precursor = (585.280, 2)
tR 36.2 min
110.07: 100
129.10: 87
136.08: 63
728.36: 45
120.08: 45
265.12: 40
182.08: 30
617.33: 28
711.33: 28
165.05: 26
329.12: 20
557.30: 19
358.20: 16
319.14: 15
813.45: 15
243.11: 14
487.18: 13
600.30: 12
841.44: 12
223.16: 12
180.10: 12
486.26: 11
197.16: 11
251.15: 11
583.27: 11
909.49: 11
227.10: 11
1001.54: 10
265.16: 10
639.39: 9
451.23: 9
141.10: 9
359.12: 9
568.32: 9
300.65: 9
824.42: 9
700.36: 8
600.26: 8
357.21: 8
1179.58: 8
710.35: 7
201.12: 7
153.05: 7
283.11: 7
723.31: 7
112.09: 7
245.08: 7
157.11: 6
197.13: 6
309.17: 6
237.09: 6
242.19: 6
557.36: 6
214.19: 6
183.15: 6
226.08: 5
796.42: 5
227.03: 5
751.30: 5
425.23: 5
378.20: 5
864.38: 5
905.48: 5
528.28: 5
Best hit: KIDENQLM[Oxidation]Y
Estimated confidence: near certain, 99%
Modified residues: oxidation on M8
Elemental formula: C50H80N12O18S
Intensity explained: 38%
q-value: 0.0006
Protein match: Erbin (ERBIN, Q96RT1)
Protein positions: 282-290
Observed mass: 1168.545 Da
Residues whose order the peaks leave open: K1-I2
Annotation:
| m/z | ion |
|---|---|
| 136.08 | Y immonium |
| 182.08 | y1 |
| 214.19 | a2 |
| 242.19 | b2 |
| 265.12 | y2-CH4SO |
| 300.65 | b5++ |
| 329.12 | y2 |
| 357.21 | b3 |
| 359.12 | internal-DEN |
| 378.20 | y3-CH4SO |
| 486.26 | b4 |
| 487.18 | internal-DENQ |
| 583.27 | b5-NH3 |
| 600.30 | b5 |
| 700.36 | a6 |
| 710.35 | b6-H2O |
| 711.33 | b6-NH3 |
| 728.36 | b6 |
| 813.45 | a7 |
| 824.42 | b7-NH3 |
| 841.44 | b7 |
| 864.38 | y7-CH4SO |

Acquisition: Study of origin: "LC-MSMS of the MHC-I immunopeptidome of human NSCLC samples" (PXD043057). Sampled organism(s): Homo sapiens. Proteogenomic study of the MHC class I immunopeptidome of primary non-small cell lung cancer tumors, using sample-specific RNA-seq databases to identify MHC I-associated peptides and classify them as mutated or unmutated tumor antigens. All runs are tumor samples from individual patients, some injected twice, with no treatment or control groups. Recorded for this sample: material: lung tumor tissue; clinical group: non-small cell lung carcinoma; extract: MHC class I immunoprecipitation (W6/32), eluted peptides. The peptides were not produced by a protease digestion step. Data acquired on orbitrap.